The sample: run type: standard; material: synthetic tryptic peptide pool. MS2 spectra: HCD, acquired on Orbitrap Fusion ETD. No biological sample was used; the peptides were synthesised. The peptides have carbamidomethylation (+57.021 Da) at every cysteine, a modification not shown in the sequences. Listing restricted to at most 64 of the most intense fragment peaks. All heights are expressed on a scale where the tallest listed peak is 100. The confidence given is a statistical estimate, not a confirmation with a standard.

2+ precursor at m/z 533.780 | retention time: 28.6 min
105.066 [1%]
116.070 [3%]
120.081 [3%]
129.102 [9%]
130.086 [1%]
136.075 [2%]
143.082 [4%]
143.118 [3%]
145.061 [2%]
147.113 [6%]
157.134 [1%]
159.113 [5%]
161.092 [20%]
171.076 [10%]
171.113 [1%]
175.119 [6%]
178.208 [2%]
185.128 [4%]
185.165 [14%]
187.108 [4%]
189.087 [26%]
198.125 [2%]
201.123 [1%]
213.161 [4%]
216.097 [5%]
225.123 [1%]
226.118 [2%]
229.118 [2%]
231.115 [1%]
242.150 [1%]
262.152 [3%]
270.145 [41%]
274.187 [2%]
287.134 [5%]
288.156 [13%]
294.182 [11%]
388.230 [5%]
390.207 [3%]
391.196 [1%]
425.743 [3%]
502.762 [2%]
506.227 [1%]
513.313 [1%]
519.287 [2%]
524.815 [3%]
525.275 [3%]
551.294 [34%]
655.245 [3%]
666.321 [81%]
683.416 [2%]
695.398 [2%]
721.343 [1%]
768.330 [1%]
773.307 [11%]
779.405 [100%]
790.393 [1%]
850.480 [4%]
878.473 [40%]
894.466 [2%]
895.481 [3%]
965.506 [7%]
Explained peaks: 175.119 -> y1 +R; 274.187 -> y2 +V; 388.230 -> y3 +N; 551.294 -> y4 +Y; 666.321 -> y5 +D; 779.405 -> y6 +I; 390.207 -> y6²⁺; 878.473 -> y7 +V; 965.506 -> y8 +S; 189.087 -> b2 +TS; 288.156 -> b3 +V; 171.076 -> b2-H2O; 270.145 -> b3-H2O; 161.092 -> a2; 159.113 -> internal SV-CO; 185.165 -> internal VI-CO; 187.108 -> internal SV; 201.123 -> internal ID-CO; 213.161 -> internal VI; 229.118 -> internal ID; 506.227 -> internal IDYN; 136.075 -> imm. Y
Match: TSVIDYNVR 0.99
PTMs: none
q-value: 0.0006
Precursor neutral mass: 1065.545 Da
Residues whose order the peaks leave open: none